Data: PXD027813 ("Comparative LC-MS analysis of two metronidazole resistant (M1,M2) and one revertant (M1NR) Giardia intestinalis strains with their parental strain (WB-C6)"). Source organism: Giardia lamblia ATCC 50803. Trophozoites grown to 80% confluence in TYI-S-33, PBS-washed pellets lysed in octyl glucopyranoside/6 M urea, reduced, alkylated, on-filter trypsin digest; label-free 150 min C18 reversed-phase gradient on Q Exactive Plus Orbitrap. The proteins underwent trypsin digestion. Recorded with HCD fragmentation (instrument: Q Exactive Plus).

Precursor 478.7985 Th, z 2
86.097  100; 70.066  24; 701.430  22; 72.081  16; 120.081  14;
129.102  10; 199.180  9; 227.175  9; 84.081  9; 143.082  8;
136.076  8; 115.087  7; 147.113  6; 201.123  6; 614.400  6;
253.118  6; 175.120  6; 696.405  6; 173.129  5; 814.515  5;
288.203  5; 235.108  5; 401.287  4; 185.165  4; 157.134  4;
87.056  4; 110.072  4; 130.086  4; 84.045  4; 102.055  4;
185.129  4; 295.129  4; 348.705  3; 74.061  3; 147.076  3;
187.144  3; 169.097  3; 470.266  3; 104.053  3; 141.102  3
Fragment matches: 175.120 = y1, 288.203 = y2, 401.287 = y3, 614.400 = y5, 701.430 = y6, 814.515 = y7, 143.082 = b2, 115.087 = a2, 157.134 = internal-AI-CO, 173.129 = internal-IS-CO, 185.129 = internal-AI, 199.180 = internal-II-CO, 201.123 = internal-IS, 227.175 = internal-II, 72.081 = V immonium, 86.097 = L/I immonium, 87.056 = N immonium
Best match: AAISNVIIR, 0.99
Calculated monoisotopic mass: 955.5815 Da; Precursor error: +1.0 ppm; Share of listed intensity explained: 62%; Bonds covered: 6 of 8; Protein's organism: Giardia intestinalis; Measured neutral mass: 955.582 Da; Stretches of unproven order: N5-V6